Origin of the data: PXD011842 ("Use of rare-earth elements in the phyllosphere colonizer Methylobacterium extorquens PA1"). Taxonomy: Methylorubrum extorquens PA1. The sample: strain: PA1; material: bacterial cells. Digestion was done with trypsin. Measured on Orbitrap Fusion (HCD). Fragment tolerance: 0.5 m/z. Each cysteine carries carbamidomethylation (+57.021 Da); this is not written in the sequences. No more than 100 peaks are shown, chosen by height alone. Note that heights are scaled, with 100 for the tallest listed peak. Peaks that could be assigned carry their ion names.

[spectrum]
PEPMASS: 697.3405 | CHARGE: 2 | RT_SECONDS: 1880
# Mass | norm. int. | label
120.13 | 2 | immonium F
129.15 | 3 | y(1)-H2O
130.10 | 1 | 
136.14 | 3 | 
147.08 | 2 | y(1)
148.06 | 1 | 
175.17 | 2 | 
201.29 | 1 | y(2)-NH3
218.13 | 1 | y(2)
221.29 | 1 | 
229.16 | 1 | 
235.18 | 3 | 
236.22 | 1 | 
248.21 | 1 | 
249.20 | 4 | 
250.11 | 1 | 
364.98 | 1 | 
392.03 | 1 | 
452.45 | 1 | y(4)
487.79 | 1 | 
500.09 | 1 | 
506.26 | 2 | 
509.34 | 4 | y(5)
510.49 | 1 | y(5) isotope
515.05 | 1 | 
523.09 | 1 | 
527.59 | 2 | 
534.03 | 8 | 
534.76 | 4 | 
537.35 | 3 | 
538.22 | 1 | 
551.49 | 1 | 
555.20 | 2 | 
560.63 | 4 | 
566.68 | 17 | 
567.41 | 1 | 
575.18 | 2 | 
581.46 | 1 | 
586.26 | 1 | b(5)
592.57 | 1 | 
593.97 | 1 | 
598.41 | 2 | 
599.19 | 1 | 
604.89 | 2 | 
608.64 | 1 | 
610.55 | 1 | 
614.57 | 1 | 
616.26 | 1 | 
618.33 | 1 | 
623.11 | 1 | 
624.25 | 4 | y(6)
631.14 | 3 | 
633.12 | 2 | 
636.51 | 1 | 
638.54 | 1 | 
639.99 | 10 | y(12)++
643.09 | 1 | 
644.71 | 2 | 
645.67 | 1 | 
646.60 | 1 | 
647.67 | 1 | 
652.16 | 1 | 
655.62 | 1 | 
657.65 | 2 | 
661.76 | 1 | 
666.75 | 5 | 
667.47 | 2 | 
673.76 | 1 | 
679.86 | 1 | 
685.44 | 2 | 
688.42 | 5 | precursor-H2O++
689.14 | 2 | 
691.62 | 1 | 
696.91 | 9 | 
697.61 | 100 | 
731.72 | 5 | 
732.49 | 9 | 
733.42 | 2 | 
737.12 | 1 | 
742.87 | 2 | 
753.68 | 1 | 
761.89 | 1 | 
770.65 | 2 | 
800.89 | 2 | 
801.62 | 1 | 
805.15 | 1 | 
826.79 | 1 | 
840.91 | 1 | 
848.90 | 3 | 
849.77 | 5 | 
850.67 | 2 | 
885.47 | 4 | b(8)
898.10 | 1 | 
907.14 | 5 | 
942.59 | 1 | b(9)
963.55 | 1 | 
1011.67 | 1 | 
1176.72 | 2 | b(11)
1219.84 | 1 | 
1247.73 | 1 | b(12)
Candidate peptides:
* DQGREALN[+0.9840]GSFAK	almost certain, 98%
Modifications: deamidation on N8
Molecular formula: C58H92N18O22
Precursor error: +2.2 ppm
Explained intensity: 14%
Precursor neutral mass: 1392.666 Da